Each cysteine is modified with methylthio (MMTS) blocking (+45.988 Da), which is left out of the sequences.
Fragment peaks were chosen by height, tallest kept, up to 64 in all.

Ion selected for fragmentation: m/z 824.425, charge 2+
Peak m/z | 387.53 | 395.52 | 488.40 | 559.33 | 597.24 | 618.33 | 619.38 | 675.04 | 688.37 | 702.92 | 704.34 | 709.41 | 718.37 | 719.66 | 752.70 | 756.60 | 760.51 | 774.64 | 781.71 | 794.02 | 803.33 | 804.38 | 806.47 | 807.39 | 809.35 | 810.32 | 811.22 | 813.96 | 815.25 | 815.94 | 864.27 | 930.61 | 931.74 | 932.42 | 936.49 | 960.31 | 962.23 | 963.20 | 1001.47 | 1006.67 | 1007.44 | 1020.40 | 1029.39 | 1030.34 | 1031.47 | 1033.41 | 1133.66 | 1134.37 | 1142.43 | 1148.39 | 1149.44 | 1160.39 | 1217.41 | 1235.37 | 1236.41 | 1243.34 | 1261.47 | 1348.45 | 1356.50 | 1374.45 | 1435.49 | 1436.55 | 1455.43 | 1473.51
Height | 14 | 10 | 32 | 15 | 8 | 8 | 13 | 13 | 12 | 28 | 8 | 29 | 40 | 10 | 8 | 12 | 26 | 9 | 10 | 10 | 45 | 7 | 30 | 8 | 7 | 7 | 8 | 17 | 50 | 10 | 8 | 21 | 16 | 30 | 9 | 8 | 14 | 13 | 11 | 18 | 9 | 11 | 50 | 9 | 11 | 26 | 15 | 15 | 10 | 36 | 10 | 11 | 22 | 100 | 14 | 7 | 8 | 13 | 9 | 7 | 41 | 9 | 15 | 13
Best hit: VISISDTEDEATLVR
Chance of being right: 99%
Calculated monoisotopic mass: 1646.8363 Da
Cleavages seen: 13 of 14
Protein: Enoyl reductase (ER) domain-containing protein (BEMITA_LOCUS3853, A0A9P0F0H8)
Residues: 208-222
Observed mass: 1646.835 Da
Labelled peaks: 488.40 y4, 559.33 y5, 597.24 b6-H2O, 618.33 y11++, 675.04 y12++, 688.37 y6, 718.37 y13++, 803.33 y7, 804.38 y7 isotope, 815.25 precursor-H2O++, 932.42 y8, 960.31 b9, 1033.41 y9, 1142.43 b11-H2O, 1148.39 y10, 1149.44 y10 isotope, 1160.39 b11, 1217.41 y11-H2O, 1235.37 y11, 1236.41 y11 isotope, 1243.34 b12-H2O, 1261.47 b12, 1348.45 y12, 1356.50 b13-H2O, 1374.45 b13, 1435.49 y13, 1436.55 y13 isotope, 1473.51 b14

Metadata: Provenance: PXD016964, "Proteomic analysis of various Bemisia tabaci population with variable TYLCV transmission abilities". The sample was sourced from Bemisia tabaci. Recorded for this sample: material: whole adult insects; medium: cotton seedlings. enzyme=trypsin. MS/MS acquired on LTQ Orbitrap Velos. Fragments were measured at unit resolution, so match them within 0.5 m/z.